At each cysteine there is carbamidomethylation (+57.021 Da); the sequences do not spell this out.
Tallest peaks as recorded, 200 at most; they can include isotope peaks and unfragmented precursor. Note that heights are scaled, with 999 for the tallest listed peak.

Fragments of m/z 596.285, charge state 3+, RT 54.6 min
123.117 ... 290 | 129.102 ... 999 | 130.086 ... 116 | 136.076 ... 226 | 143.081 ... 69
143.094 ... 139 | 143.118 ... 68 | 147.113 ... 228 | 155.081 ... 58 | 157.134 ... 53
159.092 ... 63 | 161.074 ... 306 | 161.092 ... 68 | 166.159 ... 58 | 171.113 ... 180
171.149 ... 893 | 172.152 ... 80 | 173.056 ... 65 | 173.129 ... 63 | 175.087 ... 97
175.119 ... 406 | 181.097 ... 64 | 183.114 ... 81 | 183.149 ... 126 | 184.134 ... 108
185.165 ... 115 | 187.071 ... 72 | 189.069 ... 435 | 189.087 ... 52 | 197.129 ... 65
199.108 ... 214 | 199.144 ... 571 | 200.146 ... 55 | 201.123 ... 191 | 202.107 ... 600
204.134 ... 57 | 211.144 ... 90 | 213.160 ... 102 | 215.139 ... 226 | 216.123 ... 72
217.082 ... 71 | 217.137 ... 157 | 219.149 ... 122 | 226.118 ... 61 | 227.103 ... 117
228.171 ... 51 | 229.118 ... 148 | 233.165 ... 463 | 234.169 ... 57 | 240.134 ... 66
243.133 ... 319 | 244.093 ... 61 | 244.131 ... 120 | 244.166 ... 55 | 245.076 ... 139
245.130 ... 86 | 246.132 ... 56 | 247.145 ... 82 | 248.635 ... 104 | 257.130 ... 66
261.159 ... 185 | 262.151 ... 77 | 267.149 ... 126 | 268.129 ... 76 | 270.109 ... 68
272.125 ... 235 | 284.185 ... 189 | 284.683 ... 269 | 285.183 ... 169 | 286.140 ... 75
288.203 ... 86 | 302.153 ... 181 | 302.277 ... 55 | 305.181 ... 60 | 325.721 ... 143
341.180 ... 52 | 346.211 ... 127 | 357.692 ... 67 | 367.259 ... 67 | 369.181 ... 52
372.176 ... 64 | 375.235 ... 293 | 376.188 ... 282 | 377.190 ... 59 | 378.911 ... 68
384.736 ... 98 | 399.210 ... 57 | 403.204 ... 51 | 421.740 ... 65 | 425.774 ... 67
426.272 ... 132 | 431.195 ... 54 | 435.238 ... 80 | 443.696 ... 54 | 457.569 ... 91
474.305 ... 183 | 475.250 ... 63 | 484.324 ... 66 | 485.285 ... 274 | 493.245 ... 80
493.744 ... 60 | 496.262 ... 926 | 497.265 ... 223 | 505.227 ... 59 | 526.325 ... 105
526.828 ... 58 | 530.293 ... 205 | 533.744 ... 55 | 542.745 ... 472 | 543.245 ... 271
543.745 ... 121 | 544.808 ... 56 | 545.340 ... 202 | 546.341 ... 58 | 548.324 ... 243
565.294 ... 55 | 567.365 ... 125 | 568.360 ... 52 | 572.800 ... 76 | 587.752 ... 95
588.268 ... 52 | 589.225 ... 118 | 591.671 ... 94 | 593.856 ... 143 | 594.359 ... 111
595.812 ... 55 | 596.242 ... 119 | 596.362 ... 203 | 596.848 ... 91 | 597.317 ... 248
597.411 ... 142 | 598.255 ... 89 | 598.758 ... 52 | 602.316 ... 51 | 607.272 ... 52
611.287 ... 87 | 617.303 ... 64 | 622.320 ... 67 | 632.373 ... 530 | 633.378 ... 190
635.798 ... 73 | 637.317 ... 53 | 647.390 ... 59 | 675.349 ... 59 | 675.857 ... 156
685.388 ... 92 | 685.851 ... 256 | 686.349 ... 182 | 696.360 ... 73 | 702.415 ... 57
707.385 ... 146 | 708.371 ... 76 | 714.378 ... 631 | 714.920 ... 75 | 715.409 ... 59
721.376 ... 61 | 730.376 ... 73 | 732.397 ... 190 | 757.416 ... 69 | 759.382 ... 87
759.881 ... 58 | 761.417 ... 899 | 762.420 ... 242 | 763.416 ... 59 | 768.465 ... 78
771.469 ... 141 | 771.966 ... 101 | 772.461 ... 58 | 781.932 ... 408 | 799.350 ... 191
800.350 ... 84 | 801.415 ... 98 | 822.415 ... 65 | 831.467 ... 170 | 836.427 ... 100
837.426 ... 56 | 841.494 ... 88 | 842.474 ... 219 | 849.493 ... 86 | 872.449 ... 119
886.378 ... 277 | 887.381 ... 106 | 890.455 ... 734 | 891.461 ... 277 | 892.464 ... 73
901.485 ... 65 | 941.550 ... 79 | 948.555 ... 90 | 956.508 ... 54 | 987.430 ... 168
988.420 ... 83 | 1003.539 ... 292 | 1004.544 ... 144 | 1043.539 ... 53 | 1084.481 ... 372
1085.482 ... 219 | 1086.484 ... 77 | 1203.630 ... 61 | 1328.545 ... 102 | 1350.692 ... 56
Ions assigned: 175.119 [y1 +R] | 262.151 [y2 +S] | 399.210 [y3 +H] | 496.262 [y4 +P] | 248.635 [y4 2+] | 611.287 [y5 +D] | 799.350 [y7 +GM] | 886.378 [y8 +S] | 443.696 [y8 2+] | 987.430 [y9 +T] | 1084.481 [y10 +P] | 542.745 [y10 2+] | 607.272 [y11 2+ +E] | 1328.545 [y12 +D] | 199.144 [b2 +VV] | 346.211 [b3 +F] | 533.744 [y10-H2O 2+] | 598.255 [y11-H2O 2+] | 171.149 [a2] | 268.129 [internal PTS-H2O] | 286.140 [internal PTS] | 376.188 [internal FLD] | 505.227 [internal FLDE] | 589.225 [internal PTSGMD] | 172.152 [a2 isotope] | 200.146 [b2 isotope] | 377.190 [internal FLD isotope] | 497.265 [y4 isotope] | 543.245 [y10 2+ isotope] | 543.745 [y10 2+ 2nd isotope] | 598.758 [y11-H2O 2+ isotope] | 800.350 [y7 isotope] | 887.381 [y8 isotope] | 1085.482 [y10 isotope] | 1086.484 [y10 2nd isotope]
Proposed sequence: VVFLDEPTSGMDPHSR
Probability correct: 99%
Runners-up: n/a
Modified residues: none; Theoretical neutral mass: 1785.8356 Da; Explained intensity: 23%; Bonds covered: 13 of 15; Stretches of unproven order: G10-M11
Probably mixed in: GMLEESAVSLR (2+, m/z 596.30): 189.069 [b2] | 288.203 [y2] | 302.153 [b3] | 375.235 [y3] | 431.195 [b4] | 474.305 [y4] | 545.340 [y5] | 632.373 [y6] | 761.417 [y7] | 890.455 [y8] | 1003.539 [y9]

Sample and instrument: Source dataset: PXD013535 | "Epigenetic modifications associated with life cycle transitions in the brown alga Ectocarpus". This one is from Ectocarpus siliculosus. Conditions of this sample: strain: Ec32; material: histones from isolated nuclei; extract: acid-extracted histones, SDS-PAGE gel band, protease digest. Peptides were generated by digestion with trypsin. Mass spectrometer: Q Exactive HF-X. Fragmentation method: HCD.